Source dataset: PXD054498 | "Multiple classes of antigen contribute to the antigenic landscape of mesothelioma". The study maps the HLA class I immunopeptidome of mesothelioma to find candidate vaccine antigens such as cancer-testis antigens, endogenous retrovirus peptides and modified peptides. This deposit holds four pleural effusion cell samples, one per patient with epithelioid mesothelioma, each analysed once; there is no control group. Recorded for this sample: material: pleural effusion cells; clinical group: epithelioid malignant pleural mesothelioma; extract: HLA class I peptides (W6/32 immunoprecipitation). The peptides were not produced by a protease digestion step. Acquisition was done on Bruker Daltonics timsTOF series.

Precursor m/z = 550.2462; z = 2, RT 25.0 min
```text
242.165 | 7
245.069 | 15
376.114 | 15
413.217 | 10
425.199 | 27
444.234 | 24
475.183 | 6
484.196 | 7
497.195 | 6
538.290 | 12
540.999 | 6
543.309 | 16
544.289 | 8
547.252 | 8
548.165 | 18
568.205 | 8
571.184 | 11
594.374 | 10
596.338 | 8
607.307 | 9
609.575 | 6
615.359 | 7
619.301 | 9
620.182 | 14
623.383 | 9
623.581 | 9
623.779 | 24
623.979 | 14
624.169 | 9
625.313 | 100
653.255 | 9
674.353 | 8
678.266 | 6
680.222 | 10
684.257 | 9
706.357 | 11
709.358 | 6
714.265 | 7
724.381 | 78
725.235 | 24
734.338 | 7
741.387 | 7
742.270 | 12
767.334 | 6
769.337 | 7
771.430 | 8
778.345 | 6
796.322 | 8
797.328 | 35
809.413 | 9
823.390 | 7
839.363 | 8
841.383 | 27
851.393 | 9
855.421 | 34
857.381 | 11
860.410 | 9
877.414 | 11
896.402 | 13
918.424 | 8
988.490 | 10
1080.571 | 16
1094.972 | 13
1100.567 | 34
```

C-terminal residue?
Tyrosine (Y)

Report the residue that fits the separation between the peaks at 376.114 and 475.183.
A residue mass of 99.068, that of valine (V), matches the observed gap of 99.069.

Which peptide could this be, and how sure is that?
DEMVSLKDY 99%

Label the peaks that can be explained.
  425.20 y3
  625.31 y5
  724.38 y6
  855.42 y7
  376.11 b3
  475.18 b4
  918.42 b8
  607.31 y5-H2O